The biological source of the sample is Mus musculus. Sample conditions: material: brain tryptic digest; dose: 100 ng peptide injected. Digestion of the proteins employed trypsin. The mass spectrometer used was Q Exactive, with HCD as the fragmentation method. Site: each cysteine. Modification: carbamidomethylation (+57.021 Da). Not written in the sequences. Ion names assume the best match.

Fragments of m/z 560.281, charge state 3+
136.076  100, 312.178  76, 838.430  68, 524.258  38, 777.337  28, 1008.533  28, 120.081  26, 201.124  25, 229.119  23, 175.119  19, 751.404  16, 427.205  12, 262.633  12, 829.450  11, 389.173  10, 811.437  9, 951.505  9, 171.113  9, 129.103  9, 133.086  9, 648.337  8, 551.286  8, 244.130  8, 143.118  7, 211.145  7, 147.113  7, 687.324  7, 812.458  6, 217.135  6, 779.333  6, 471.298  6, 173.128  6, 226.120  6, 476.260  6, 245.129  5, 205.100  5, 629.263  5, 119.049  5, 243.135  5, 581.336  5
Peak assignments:
175.119	y1 +R
312.178	y2 +H
427.205	y3 +N(+0.98)
524.258	y4 +P
262.633	y4++
687.324	y5 +Y
245.129	b2 +FP
471.298	b4 +LI
829.450	b7 +EQT
811.437	b7-H2O
217.135	a2
211.145	internal PL
243.135	internal IE
120.081	imm F
136.076	imm Y
Possible identities:
1) FPLIEQTYYPN(+0.98)HR, probability 0.99
Modified residues: deamidation on N11
Elemental formula: C79H111N19O22
Calculated mass: 1677.8151 Da
Bond coverage: 8 of 12
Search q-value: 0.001
Protein match: Synapsin-2 (Syn2, Q64332)
Location: 245-257
Taxon: Mus musculus
Neutral mass: 1677.821 Da